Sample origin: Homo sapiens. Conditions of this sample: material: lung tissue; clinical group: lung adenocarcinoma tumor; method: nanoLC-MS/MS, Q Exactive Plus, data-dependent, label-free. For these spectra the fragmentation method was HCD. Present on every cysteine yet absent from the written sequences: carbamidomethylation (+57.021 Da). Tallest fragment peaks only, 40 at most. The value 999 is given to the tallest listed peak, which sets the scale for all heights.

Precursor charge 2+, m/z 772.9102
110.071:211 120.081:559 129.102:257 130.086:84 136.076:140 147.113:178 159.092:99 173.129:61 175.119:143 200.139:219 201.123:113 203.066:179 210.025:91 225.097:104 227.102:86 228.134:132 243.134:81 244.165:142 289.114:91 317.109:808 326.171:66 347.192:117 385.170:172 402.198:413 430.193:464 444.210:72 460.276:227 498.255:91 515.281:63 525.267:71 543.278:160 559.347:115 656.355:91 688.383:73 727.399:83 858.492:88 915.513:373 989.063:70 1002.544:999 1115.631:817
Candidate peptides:
#1 SDNIISGGLEVLAEK, secure, 99%
Chemical formula: C66H113N17O25 | Calculated monoisotopic mass: 1543.8094 Da | Intensity explained: 74% | Backbone bonds with an ion: 11 of 14 | Species: Homo sapiens | Order not fixed by the main ion series: S1-D2, G8-L9, A13-E14
Assignments:
1002.544	y10
1115.631	y11
317.109	b3
430.193	b4
402.198	a4
915.513	y9
129.102	y1-H2O
460.276	y4
200.139	int. NI-CO
203.066	b2
147.113	y1
543.278	b5
228.134	int. NI
347.192	y3
559.347	y5
201.123	int. IS
289.114	a3
858.492	y8
130.086	y1-NH3
243.134	int. LE
688.383	y6
525.267	b5-H2O
515.281	a5
173.129	int. IS-CO